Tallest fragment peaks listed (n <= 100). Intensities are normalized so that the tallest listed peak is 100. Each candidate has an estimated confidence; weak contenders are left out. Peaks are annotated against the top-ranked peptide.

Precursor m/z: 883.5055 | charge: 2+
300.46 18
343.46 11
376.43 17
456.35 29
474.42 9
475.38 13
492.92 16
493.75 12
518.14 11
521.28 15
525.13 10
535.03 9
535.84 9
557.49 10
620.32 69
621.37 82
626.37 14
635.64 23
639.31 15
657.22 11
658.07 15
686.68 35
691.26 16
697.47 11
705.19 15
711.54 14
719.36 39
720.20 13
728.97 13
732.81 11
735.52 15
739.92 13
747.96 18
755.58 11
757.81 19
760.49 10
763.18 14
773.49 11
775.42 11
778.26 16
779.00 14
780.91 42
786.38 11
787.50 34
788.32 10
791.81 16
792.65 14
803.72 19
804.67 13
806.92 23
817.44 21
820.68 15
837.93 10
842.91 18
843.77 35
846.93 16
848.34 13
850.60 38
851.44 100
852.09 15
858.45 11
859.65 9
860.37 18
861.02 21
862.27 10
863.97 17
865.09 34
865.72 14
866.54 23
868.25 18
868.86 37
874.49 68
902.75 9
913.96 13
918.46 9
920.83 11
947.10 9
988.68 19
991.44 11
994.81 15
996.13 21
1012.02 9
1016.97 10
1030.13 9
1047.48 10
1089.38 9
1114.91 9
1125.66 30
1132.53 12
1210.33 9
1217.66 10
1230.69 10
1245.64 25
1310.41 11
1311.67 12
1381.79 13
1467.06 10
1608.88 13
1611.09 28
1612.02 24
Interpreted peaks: [(456.35, "y4"), (521.28, "b3"), (705.19, "y12(2+)"), (735.52, "b5"), (755.58, "y7"), (848.34, "b6"), (874.49, "p-H2O(2+)"), (918.46, "y8"), (1132.53, "y10"), (1245.64, "y11"), (1381.79, "b11")]
Peptide candidates:
- [TMT6plex]-AGYLTLYGIEALPR: probable, 90%
Molecular formula: C80[13C]4H133N18[15N]O22
Theoretical neutral mass: 1764.9977 Da
Bonds covered: 8 of 13
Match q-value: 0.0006
Protein: Prostacyclin synthase (PTGIS, Q16647)
Species: Homo sapiens

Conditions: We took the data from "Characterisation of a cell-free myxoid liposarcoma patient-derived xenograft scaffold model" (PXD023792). This one is from Homo sapiens. The sample: material: decellularised tumour scaffold; clinical group: myxoid liposarcoma. Cleavage enzyme: trypsin. Data were collected with CID fragmentation on Orbitrap Fusion. MS2 resolution: low (0.5 m/z tolerance).